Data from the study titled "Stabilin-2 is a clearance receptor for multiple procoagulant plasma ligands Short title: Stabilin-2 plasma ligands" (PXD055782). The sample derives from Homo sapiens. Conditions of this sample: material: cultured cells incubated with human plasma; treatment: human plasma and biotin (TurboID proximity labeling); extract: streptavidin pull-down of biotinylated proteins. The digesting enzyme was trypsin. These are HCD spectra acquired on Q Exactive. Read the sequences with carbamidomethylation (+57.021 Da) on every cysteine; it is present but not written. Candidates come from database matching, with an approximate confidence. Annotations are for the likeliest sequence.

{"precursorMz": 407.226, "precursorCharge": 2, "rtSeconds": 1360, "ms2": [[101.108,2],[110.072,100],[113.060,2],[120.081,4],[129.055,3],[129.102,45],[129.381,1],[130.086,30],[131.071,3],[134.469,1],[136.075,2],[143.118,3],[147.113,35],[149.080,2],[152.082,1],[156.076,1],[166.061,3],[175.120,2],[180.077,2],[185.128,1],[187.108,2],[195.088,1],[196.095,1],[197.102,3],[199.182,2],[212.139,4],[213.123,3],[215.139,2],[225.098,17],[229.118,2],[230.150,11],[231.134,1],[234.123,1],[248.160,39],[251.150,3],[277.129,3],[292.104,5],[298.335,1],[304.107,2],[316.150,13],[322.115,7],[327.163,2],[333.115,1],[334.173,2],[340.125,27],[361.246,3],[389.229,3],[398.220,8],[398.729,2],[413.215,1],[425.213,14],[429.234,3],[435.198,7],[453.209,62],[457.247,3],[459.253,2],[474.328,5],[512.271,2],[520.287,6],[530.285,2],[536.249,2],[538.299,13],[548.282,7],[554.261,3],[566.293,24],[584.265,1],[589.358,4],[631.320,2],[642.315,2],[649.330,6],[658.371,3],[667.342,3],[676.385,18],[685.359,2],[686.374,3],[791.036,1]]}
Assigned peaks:
m/z 147.113: y1 +K
m/z 248.160: y2 +T
m/z 361.246: y3 +I
m/z 474.328: y4 +L
m/z 589.358: y5 +D
m/z 676.385: y6 +S
m/z 225.098: b2 +HS
m/z 340.125: b3 +D
m/z 453.209: b4 +L
m/z 566.293: b5 +I
m/z 667.342: b6 +T
m/z 334.173: b6^2
m/z 129.102: y1-18
m/z 130.086: y1-17
m/z 230.150: y2-18
m/z 231.134: y2-17
m/z 658.371: y6-18
m/z 322.115: b3-18
m/z 435.198: b4-18
m/z 548.282: b5-18
m/z 649.330: b6-18
m/z 197.102: a2
m/z 425.213: a4
m/z 538.299: a5
m/z 398.220: p-18^2
m/z 215.139: int(IT)
m/z 229.118: int(DL)
m/z 316.150: int(SDL)
m/z 429.234: int(SDLI)
m/z 101.108: imm(K)
m/z 110.072: imm(H)
Plausible peptides:
1) HSDLITK | 99%
Modifications: none
Chemical formula: C35H60N10O12
Theoretical neutral mass: 812.4392 Da
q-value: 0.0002
Measured neutral mass: 812.437 Da
Order not fixed by the main ion series: none